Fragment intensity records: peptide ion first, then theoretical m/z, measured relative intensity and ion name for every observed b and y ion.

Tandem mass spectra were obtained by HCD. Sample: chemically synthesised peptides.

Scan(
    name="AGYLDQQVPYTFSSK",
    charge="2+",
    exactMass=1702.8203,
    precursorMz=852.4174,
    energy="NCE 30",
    x=np.array([129.066, 147.113, 234.145, 292.129, 321.177, 405.213, 415.208, 468.245, 520.240, 569.293, 648.299, 732.356, 776.357, 788.388, 829.409, 875.426, 928.477, 1056.536, 1184.595, 1299.622, 1412.706]),
    height=np.array([1, 2, 3, 29, 12, 5, 1, 10, 7, 11, 5, 3, 7, 1, 100, 8, 28, 10, 8, 19, 3]),
    ion=["b2", "y1", "y2", "b3", "y3", "b4", "y7(2+)", "y4", "b5", "y5", "b6", "y6", "b7", "y13(2+)", "y7", "b8", "y8", "y9", "y10", "y11", "y12"]
)

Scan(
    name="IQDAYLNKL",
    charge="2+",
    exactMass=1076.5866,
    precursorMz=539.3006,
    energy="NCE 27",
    x=np.array([132.102, 242.150, 260.197, 357.177, 374.240, 428.214, 473.753, 482.759, 487.324, 650.387, 721.424, 836.451, 964.510]),
    height=np.array([17, 40, 8, 10, 11, 5, 15, 25, 9, 11, 14, 100, 20]),
    ion=["y1", "b2", "y2", "b3", "y3", "b4", "b8(2+)", "y8(2+)", "y4", "y5", "y6", "y7", "y8"]
)

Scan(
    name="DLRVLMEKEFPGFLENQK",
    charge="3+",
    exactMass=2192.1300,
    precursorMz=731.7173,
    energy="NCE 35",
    x=np.array([147.113, 195.111, 229.118, 275.171, 385.219, 389.214, 466.745, 484.288, 493.279, 518.257, 540.280, 557.800, 597.372, 631.334, 631.341, 668.848, 679.860, 708.371, 728.412, 778.409, 781.905, 835.431, 838.447, 857.455, 902.969, 932.484, 959.990, 985.550, 1079.552, 1114.593, 1208.595, 1261.661, 1336.690]),
    height=np.array([25, 9, 8, 8, 11, 28, 74, 12, 5, 25, 18, 64, 35, 61, 61, 2, 5, 6, 43, 15, 9, 36, 6, 72, 4, 100, 4, 17, 17, 18, 5, 11, 2]),
    ion=["y1", "y3(2+)", "b2", "y2", "b3", "y3", "y8(2+)", "b4", "b8(2+)", "y4", "y9(2+)", "b9(2+)", "b5", "b10(2+)", "y5", "y11(2+)", "b11(2+)", "b12(2+)", "b6", "y6", "b13(2+)", "y7", "b14(2+)", "b7", "b15(2+)", "y8", "b16(2+)", "b8", "y9", "b9", "y10", "b10", "y11"]
)

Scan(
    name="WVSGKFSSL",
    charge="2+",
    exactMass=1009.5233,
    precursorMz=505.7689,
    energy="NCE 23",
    x=np.array([132.102, 219.134, 286.155, 373.187, 638.351, 725.383, 792.404, 824.451, 879.436]),
    height=np.array([5, 3, 34, 3, 7, 100, 2, 12, 3]),
    ion=["y1", "y2", "b2", "b3", "y6", "y7", "b7", "y8", "b8"]
)

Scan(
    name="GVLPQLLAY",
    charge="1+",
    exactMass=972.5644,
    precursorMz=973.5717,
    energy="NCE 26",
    x=np.array([157.097, 182.081, 253.118, 270.181, 366.202, 367.234, 479.286, 495.293, 608.377, 704.398, 721.461, 792.498, 817.482]),
    height=np.array([1, 1, 1, 3, 1, 1, 3, 8, 51, 100, 62, 50, 13]),
    ion=["b2", "y1", "y2", "b3", "y3", "b4", "y4", "b5", "b6", "y6", "b7", "b8", "y7"]
)

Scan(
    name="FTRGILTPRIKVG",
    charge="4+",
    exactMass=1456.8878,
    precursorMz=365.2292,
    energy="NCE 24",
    x=np.array([175.108, 203.116, 231.627, 249.123, 288.169, 295.196, 303.203, 335.224, 344.711, 385.748, 395.235, 403.931, 405.224, 437.614, 442.290, 461.626, 462.246, 498.832, 527.343, 575.330, 642.401, 669.441, 688.414, 770.488, 883.572]),
    height=np.array([2, 1, 1, 1, 1, 1, 1, 3, 1, 4, 1, 8, 1, 100, 6, 1, 1, 1, 1, 1, 1, 3, 1, 1, 1]),
    ion=["y2", "b3(2+)", "b4(2+)", "b2", "b5(2+)", "y8(3+)", "y3", "y6(2+)", "b6(2+)", "y7(2+)", "b7(2+)", "y11(3+)", "b3", "y12(3+)", "y8(2+)", "b12(3+)", "b4", "y9(2+)", "y10(2+)", "b5", "b11(2+)", "y6", "b6", "y7", "y8"]
)

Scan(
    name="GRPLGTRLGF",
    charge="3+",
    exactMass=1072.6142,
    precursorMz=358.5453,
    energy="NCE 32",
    x=np.array([166.086, 214.130, 311.183, 369.722, 492.293, 593.341, 650.362]),
    height=np.array([100, 72, 51, 56, 42, 28, 93]),
    ion=["y1", "b2", "b3", "b7(2+)", "y4", "y5", "y6"]
)